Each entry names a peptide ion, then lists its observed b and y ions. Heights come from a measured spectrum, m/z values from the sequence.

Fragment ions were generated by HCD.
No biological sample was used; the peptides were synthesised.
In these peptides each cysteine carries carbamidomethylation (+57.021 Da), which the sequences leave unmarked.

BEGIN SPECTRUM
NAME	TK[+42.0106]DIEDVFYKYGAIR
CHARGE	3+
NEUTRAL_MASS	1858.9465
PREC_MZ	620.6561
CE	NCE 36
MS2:
<p m="175.119" h="29"/> [y1]
<p m="272.160" h="31"/> [b2]
<p m="354.214" h="6"/> [y6^2]
<p m="387.187" h="32"/> [b3]
<p m="416.262" h="34"/> [y4]
<p m="500.271" h="4"/> [b4]
<p m="509.279" h="19"/> [y8^2]
<p m="558.814" h="7"/> [y9^2]
<p m="579.325" h="100"/> [y5]
<p m="616.327" h="14"/> [y10^2]
<p m="680.848" h="16"/> [y11^2]
<p m="707.420" h="57"/> [y6]
<p m="737.390" h="13"/> [y12^2]
<p m="794.904" h="18"/> [y13^2]
<p m="870.483" h="78"/> [y7]
<p m="1017.552" h="99"/> [y8]
<p m="1116.620" h="23"/> [y9]
<p m="1231.647" h="33"/> [y10]
<p m="1360.690" h="17"/> [y11]
END SPECTRUM

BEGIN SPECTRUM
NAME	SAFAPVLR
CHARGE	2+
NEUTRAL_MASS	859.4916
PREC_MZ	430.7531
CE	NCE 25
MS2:
<p m="159.076" h="23"/> [b2]
<p m="175.119" h="3"/> [y1]
<p m="242.666" h="38"/> [y4^2]
<p m="278.184" h="2"/> [y5^2]
<p m="288.203" h="1"/> [y2]
<p m="306.145" h="32"/> [b3]
<p m="351.719" h="7"/> [y6^2]
<p m="377.182" h="7"/> [b4]
<p m="387.271" h="2"/> [y3]
<p m="484.324" h="100"/> [y4]
<p m="555.361" h="47"/> [y5]
<p m="702.430" h="67"/> [y6]
<p m="773.467" h="1"/> [y7]
END SPECTRUM

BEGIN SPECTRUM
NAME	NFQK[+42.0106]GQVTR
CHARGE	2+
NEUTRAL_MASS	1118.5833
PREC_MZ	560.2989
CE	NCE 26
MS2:
<p m="175.119" h="6"/> [y1]
<p m="262.119" h="15"/> [b2]
<p m="276.167" h="11"/> [y2]
<p m="365.714" h="1"/> [y6^2]
<p m="375.235" h="9"/> [y3]
<p m="390.177" h="15"/> [b3]
<p m="429.743" h="18"/> [y7^2]
<p m="503.277" h="23"/> [y8^2]
<p m="560.315" h="100"/> [y5]
<p m="730.421" h="51"/> [y6]
<p m="745.363" h="1"/> [b6]
<p m="844.431" h="2"/> [b7]
<p m="858.479" h="48"/> [y7]
END SPECTRUM

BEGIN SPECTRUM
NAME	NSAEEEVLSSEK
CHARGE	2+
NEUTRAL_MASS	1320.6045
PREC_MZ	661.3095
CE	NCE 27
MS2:
<p m="147.113" h="7"/> [y1]
<p m="202.082" h="86"/> [b2]
<p m="273.119" h="46"/> [b3]
<p m="276.155" h="4"/> [y2]
<p m="363.187" h="22"/> [y3]
<p m="402.162" h="19"/> [b4]
<p m="450.219" h="58"/> [y4]
<p m="460.732" h="1"/> [y8^2]
<p m="525.253" h="3"/> [y9^2]
<p m="531.205" h="7"/> [b5]
<p m="560.772" h="2"/> [y10^2]
<p m="563.304" h="46"/> [y5]
<p m="604.288" h="4"/> [y11^2]
<p m="660.247" h="7"/> [b6]
<p m="662.372" h="34"/> [y6]
<p m="759.316" h="6"/> [b7]
<p m="791.415" h="47"/> [y7]
<p m="872.400" h="3"/> [b8]
<p m="920.457" h="79"/> [y8]
<p m="959.432" h="1"/> [b9]
<p m="1049.500" h="100"/> [y9]
<p m="1120.537" h="91"/> [y10]
<p m="1207.569" h="6"/> [y11]
END SPECTRUM

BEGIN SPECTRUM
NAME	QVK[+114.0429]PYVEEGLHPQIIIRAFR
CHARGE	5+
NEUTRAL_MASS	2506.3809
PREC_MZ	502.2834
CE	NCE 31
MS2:
<p m="175.119" h="3"/> [y1]
<p m="228.134" h="3"/> [b2]
<p m="275.166" h="2"/> [y4^2]
<p m="371.901" h="6"/> [y9^3]
<p m="393.224" h="2"/> [y3]
<p m="417.588" h="14"/> [y10^3]
<p m="444.793" h="3"/> [y7^2]
<p m="470.272" h="5"/> [b3]
<p m="474.289" h="17"/> [y12^3]
<p m="508.822" h="3"/> [y8^2]
<p m="517.304" h="19"/> [y13^3]
<p m="549.326" h="2"/> [y4]
<p m="557.348" h="100"/> [y9^2]
<p m="560.318" h="43"/> [y14^3]
<p m="593.341" h="22"/> [y15^3]
<p m="625.878" h="29"/> [y10^2]
<p m="647.695" h="4"/> [y16^3]
<p m="680.046" h="6"/> [y17^3]
<p m="682.420" h="4"/> [y11^2]
<p m="710.930" h="21"/> [y12^2]
<p m="730.388" h="3"/> [b5]
<p m="775.452" h="15"/> [y13^2]
<p m="839.973" h="11"/> [y14^2]
<p m="889.507" h="5"/> [y15^2]
END SPECTRUM

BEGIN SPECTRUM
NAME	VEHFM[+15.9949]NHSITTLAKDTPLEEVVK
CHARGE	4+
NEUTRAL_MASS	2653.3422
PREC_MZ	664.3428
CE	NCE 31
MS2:
<p m="147.113" h="45"/> [y1]
<p m="173.128" h="17"/> [y3^2]
<p m="229.118" h="28"/> [b2]
<p m="246.181" h="26"/> [y2]
<p m="345.250" h="13"/> [y3]
<p m="366.177" h="30"/> [b3]
<p m="371.171" h="6"/> [b9^3]
<p m="407.239" h="45"/> [y7^2]
<p m="456.195" h="17"/> [b7^2]
<p m="457.763" h="8"/> [y8^2]
<p m="474.292" h="13"/> [y4]
<p m="499.711" h="34"/> [b8^2]
<p m="513.246" h="6"/> [b4]
<p m="556.253" h="13"/> [b9^2]
<p m="579.324" h="15"/> [y10^2]
<p m="580.951" h="17"/> [b15^3]
<p m="606.777" h="11"/> [b10^2]
<p m="614.633" h="8"/> [b16^3]
<p m="614.843" h="9"/> [y11^2]
<p m="657.301" h="25"/> [b11^2]
<p m="713.843" h="9"/> [b12^2]
<p m="716.419" h="15"/> [y6]
<p m="721.909" h="9"/> [y13^2]
<p m="749.361" h="26"/> [b13^2]
<p m="763.731" h="11"/> [y20^3]
<p m="772.432" h="30"/> [y14^2]
<p m="803.730" h="9"/> [b21^3]
<p m="809.418" h="23"/> [y21^3]
<p m="813.472" h="100"/> [y7]
<p m="828.975" h="19"/> [y15^2]
<p m="872.491" h="13"/> [y16^2]
<p m="911.383" h="8"/> [b7]
<p m="914.519" h="38"/> [y8]
<p m="1029.546" h="57"/> [y9]
<p m="1111.499" h="6"/> [b9]
<p m="1155.557" h="11"/> [b20^2]
<p m="1157.641" h="15"/> [y10]
<p m="1228.678" h="9"/> [y11]
END SPECTRUM

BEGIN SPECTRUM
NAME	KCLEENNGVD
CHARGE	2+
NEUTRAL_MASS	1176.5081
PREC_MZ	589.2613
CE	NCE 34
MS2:
<p m="134.045" h="27"/> [y1]
<p m="233.113" h="22"/> [y2]
<p m="289.133" h="14"/> [b2]
<p m="290.135" h="4"/> [y3]
<p m="330.655" h="3"/> [b5^2]
<p m="387.676" h="5"/> [b6^2]
<p m="402.217" h="31"/> [b3]
<p m="404.178" h="3"/> [y4]
<p m="444.698" h="41"/> [b7^2]
<p m="473.208" h="100"/> [b8^2]
<p m="531.260" h="23"/> [b4]
<p m="647.263" h="1"/> [y6]
<p m="660.302" h="18"/> [b5]
<p m="774.345" h="27"/> [b6]
<p m="888.388" h="8"/> [b7]
<p m="889.390" h="3"/> [y8]
<p m="945.409" h="84"/> [b8]
<p m="1044.478" h="2"/> [b9]
END SPECTRUM

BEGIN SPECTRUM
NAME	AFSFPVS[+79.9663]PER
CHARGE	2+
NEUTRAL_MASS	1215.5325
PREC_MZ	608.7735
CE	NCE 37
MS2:
<p m="175.119" h="82"/> [y1]
<p m="219.113" h="100"/> [b2]
<p m="306.145" h="45"/> [b3]
<p m="382.671" h="63"/> [y6^2]
<p m="401.214" h="85"/> [y3]
<p m="453.213" h="12"/> [b4]
<p m="456.205" h="6"/> [y7^2]
<p m="568.213" h="14"/> [y4]
<p m="649.334" h="27"/> [b6]
<p m="764.334" h="36"/> [y6]
<p m="998.434" h="10"/> [y8]
END SPECTRUM

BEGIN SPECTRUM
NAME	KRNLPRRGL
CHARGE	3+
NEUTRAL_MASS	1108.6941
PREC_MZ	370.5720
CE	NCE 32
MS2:
<p m="132.102" h="18"/> [y1]
<p m="189.123" h="15"/> [y2]
<p m="256.669" h="15"/> [b4^2]
<p m="285.203" h="27"/> [b2]
<p m="299.693" h="33"/> [y5^2]
<p m="305.195" h="6"/> [b5^2]
<p m="345.224" h="64"/> [y3]
<p m="356.235" h="42"/> [y6^2]
<p m="383.246" h="21"/> [b6^2]
<p m="399.246" h="45"/> [b3]
<p m="413.256" h="100"/> [y7^2]
<p m="491.307" h="18"/> [y8^2]
<p m="512.330" h="24"/> [b4]
<p m="598.378" h="15"/> [y5]
END SPECTRUM